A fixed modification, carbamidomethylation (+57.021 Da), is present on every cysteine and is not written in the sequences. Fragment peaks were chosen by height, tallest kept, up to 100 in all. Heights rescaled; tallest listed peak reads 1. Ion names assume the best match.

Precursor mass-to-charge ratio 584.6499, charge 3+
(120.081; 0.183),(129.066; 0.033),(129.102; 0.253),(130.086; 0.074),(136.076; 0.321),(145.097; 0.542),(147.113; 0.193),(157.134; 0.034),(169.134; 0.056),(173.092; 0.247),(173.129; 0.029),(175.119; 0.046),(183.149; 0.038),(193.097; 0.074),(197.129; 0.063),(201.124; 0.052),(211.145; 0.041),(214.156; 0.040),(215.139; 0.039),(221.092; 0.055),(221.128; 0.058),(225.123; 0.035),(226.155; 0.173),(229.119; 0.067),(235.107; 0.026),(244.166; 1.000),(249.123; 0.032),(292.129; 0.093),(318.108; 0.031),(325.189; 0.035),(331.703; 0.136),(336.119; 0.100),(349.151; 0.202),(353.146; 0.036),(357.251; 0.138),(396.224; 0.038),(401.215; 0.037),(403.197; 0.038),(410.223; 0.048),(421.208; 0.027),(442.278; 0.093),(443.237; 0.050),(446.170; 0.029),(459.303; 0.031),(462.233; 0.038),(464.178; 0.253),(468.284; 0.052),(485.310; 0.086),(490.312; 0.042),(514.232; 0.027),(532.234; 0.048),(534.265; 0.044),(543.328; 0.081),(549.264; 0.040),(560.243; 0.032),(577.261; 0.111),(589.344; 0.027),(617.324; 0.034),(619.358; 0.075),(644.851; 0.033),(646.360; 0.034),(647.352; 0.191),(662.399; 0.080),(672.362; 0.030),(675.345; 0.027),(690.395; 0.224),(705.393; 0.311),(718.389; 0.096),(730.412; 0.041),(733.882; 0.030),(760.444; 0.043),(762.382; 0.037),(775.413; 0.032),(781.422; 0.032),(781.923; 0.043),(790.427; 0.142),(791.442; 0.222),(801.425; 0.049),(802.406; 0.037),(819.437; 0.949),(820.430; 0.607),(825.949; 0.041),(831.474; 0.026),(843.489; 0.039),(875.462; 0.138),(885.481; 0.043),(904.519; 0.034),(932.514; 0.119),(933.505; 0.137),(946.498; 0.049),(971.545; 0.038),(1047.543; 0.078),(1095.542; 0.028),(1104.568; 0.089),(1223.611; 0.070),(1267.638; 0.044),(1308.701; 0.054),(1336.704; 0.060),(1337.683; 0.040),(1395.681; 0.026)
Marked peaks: [(147.11, "y1 +K"), (244.17, "y2 +P"), (357.25, "y3 +I"), (485.31, "y4 +Q"), (705.39, "y6 +GY"), (820.43, "y7 +D"), (933.51, "y8 +L"), (733.88, "y12²⁺"), (790.43, "y13²⁺ +L"), (825.95, "y14²⁺ +A"), (173.09, "b2 +TA"), (442.28, "b4 +LR"), (543.33, "b5 +T"), (690.40, "b6 +F"), (819.44, "b7 +E"), (410.22, "b7²⁺"), (932.51, "b8 +L"), (1047.54, "b9 +D"), (1104.57, "b10 +G"), (1267.64, "b11 +Y"), (1395.68, "b12 +Q"), (129.10, "y1-H2O"), (130.09, "y1-NH3"), (226.16, "y2-H2O"), (468.28, "y4-NH3"), (781.42, "y13-H2O²⁺"), (781.92, "y13-NH3²⁺"), (801.43, "b7-H2O"), (802.41, "b7-NH3"), (401.22, "b7-H2O²⁺"), (145.10, "a2"), (662.40, "a6"), (791.44, "a7"), (183.15, "internal IP-CO"), (193.10, "internal GY-CO"), (201.12, "internal LD-CO"), (211.15, "internal IP"), (221.09, "internal GY"), (221.13, "internal TF-CO"), (229.12, "internal LD"), (249.12, "internal TF"), (292.13, "internal YQ"), (336.12, "internal DGY"), (349.15, "internal GYQ"), (462.23, "internal GYQI"), (464.18, "internal DGYQ"), (534.27, "internal RTFE"), (120.08, "imm. F"), (136.08, "imm. Y")]
Candidate: TALRTFELDGYQIPK
Probability: 0.99
Molecular formula: C80H126N20O24
Calculated monoisotopic mass: 1750.9254 Da
Backbone bonds with an ion: 14 of 14
Precursor neutral mass: 1750.928 Da

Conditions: Conditions of this sample: run type: standard. Spectra were acquired by HCD fragmentation. Material: synthetic peptides.